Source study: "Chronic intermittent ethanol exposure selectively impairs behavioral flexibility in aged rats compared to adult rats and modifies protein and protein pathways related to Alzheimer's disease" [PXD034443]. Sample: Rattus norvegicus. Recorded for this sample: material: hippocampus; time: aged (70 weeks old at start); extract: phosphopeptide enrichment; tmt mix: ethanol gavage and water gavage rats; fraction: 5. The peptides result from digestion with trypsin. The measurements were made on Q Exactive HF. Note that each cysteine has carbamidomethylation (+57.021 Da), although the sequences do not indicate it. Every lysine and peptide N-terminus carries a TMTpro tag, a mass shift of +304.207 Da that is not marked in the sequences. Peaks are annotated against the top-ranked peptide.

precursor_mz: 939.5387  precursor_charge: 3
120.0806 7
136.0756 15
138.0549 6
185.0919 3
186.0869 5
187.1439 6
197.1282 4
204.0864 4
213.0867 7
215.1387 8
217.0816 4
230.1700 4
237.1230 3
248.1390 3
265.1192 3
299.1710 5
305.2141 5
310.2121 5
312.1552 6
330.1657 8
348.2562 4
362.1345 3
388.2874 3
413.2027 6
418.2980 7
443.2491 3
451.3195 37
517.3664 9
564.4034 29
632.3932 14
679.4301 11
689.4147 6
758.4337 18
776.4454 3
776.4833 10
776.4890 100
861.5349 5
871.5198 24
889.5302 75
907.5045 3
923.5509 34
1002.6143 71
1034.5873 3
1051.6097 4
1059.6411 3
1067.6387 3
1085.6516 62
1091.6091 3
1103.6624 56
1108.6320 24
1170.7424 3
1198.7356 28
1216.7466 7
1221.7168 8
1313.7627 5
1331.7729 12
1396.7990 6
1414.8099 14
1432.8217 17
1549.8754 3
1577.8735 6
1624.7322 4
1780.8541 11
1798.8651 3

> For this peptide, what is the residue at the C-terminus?
Lysine, K.

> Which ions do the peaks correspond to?
120.0806 [imm. F], 136.0756 [imm. Y], 185.0919 [internal PD-CO], 186.0869 [internal GQ], 187.1439 [internal LT-CO], 197.1282 [internal LT-H2O], 213.0867 [internal PD], 215.1387 [internal LT], 217.0816 [internal DT], 237.1230 [internal TY-CO], 265.1192 [internal TY], 299.1710 [internal LGQ], 305.2141 [tag ion], 312.1552 [internal TLD-H2O], 330.1657 [internal TLD], 418.2980 [b1], 443.2491 [internal LTLD], 451.3195 [y1], 517.3664 [b2], 564.4034 [y2], 632.3932 [b3], 679.4301 [y3], 689.4147 [b4], 758.4337 [b5-H2O], 776.4454 [b5], 776.4833 [y4], 861.5349 [a6], 871.5198 [b6-H2O], 889.5302 [b6], 923.5509 [y5], 1002.6143 [b7], 1034.5873 [y6-NH3], 1051.6097 [y6], 1085.6516 [b8-H2O], 1091.6091 [y7-NH3], 1103.6624 [b8], 1108.6320 [y7], 1198.7356 [b9-H2O], 1216.7466 [b9], 1221.7168 [y8], 1313.7627 [b10-H2O], 1331.7729 [b10], 1414.8099 [b11-H2O], 1432.8217 [b11], 1577.8735 [b12-H2O]

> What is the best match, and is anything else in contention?
LVDGSLLTLDTYLGQFPDIK (99%)